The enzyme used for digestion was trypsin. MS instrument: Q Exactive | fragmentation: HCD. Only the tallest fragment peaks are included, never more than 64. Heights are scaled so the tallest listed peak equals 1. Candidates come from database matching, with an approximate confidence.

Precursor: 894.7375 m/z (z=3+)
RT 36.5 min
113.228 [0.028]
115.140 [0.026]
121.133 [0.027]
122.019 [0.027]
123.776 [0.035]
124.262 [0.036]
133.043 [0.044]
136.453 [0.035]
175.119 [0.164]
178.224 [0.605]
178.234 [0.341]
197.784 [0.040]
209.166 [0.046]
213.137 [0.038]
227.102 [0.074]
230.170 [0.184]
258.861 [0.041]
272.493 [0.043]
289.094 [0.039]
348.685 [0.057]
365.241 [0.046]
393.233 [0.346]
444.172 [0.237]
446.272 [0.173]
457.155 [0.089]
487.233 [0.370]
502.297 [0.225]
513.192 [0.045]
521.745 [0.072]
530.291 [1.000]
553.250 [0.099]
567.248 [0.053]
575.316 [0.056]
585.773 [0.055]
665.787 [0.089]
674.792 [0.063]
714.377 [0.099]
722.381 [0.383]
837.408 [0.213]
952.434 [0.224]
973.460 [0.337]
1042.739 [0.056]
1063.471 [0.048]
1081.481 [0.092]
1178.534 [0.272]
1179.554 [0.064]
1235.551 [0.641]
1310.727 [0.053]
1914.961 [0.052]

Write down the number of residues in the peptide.
It contains 22 residues.

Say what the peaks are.
* 175.119 = y1
* 446.272 = y4
* 575.316 = y5
* 722.381 = y6
* 837.408 = y7
* 952.434 = y8
* 1081.481 = y9
* 1178.534 = y10
* 1235.551 = y11
* 393.233 = b1
* 530.291 = b2
* 714.377 = b4
* 973.460 = b7
* 487.233 = b7(2+)
* 567.248 = b8(2+)
* 674.792 = b10(2+)
* 1063.471 = y9-H2O
* 348.685 = b4-H2O(2+)
* 665.787 = b10-H2O(2+)
* 365.241 = a1
* 502.297 = a2
* 227.102 = internal PE
* 289.094 = internal C[+57.0215]Q
* 444.172 = internal PSSGD
* 457.155 = internal PEDD
* 133.043 = imm. C(cam)
* 230.170 = whole tag

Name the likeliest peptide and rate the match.
[+229.1629]-YHPSSGDC[+57.0215]QSVGPEDDFEASLR
Estimated confidence: 99%

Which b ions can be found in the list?
b1, b2, b4, b7, b8 and b10.

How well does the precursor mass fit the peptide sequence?
Expected m/z 894.7362; deviation +1.5 ppm.

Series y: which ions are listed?
y1, y4, y5, y6, y7, y8, y9, y10 and y11.